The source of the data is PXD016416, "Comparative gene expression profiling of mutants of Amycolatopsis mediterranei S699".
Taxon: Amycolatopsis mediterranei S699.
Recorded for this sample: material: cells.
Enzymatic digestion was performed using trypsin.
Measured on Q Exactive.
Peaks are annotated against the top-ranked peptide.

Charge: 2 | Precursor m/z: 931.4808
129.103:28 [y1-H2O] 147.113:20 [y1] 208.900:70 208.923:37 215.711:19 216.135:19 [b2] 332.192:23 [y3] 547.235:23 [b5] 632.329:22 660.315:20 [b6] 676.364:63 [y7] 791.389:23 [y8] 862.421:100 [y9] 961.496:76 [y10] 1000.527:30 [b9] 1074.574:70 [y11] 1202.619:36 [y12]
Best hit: SKDTDIQLVADGTSVNAK
Match confidence: firm, 99%
Calculated monoisotopic mass: 1860.9429 Da | Precursor mass error: +2.2 ppm | Explained intensity: 78% | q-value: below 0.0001 | Protein match: Sulfonate/nitrate/taurine ABC transporter periplasmic protein (RAM_43795, A0A9R0P6V8) | Location: 114-131 | Residues the ladder does not order: S1-K2, D3-D5, G12-V15, N16-A17